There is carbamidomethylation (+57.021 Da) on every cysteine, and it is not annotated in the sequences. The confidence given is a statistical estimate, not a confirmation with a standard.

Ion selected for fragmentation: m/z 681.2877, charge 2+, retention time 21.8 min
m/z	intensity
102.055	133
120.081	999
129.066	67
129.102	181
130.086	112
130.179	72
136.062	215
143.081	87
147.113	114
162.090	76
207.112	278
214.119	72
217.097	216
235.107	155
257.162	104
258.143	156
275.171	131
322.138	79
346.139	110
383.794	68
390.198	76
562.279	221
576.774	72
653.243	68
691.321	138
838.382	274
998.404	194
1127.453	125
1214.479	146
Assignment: FSECFETADQK, probability 0.99
PTMs: only the fixed ones | Monoisotopic mass: 1360.5605 Da | Taxon: Pseudoramibacter alactolyticus
Ions assigned:
120.081	imm(F)
207.112	a2
838.382	y7
562.279	y5
217.097	b2-H2O
998.404	y8
129.102	y1-H2O
258.143	y2-NH3
235.107	b2
1214.479	y10
691.321	y6
102.055	imm(E)
275.171	y2
1127.453	y9
147.113	y1
130.086	y1-NH3
346.139	b3-H2O
257.162	y2-H2O
390.198	y3
653.243	b5-H2O

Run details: The study's record names Anaerostipes caccae and Pseudoramibacter alactolyticus. Experimental condition: material: cells; time: mid-exponential phase. Protein digestion was performed with trypsin. How were the spectra acquired? On Q Exactive, using HCD.